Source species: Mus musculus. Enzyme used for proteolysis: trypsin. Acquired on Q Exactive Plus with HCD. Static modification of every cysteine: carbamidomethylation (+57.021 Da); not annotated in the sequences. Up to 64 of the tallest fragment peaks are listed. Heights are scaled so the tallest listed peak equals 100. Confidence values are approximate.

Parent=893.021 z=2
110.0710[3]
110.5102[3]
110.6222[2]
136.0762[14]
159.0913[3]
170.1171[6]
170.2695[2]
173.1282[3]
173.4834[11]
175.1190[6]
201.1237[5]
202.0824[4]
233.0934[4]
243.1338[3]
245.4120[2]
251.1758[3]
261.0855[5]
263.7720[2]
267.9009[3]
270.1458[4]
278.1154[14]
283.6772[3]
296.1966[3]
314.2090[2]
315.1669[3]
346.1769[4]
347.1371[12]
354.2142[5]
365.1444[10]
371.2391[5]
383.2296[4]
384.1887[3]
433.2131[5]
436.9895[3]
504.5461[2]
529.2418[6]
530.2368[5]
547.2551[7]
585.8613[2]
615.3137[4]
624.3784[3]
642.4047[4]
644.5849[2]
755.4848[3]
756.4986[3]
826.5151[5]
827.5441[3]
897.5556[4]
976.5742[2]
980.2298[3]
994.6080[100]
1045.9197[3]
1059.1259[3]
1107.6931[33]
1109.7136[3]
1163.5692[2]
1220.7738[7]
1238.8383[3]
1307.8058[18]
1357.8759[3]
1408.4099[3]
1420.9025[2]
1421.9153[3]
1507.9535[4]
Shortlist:
1) YNSLSILPAALGK[+86.0368]PVR (confidence 90%)
Modified residues: hydroxyisobutyrylation on K13; Formula: C82H137N21O23; Source protein: Prostamide/prostaglandin F synthase (Prxl2b, Q9DB60); Residues: 108-123; Species: Mus musculus; Neutral mass: 1784.027 Da
Fragment matches:
y1	175.1190
y3	371.2391
y5	642.4047
y6	755.4848
y7	826.5151
y8	897.5556
y9	994.6080
y10	1107.6931
y11	1220.7738
y12	1307.8058
y13	1420.9025
b2	278.1154
b3	365.1444
y3-NH3	354.2142
b2-NH3	261.0855
b3-H2O	347.1371
b5-H2O	547.2551
internal SL-CO	173.1282
internal SL	201.1237
internal NS	202.0824
internal LSI-H2O	296.1966
internal LSI	314.2090
internal NSL	315.1669
internal PAALGK[+86.0368]	624.3784
imm(Y)	136.0762
y13 isotope	1421.9153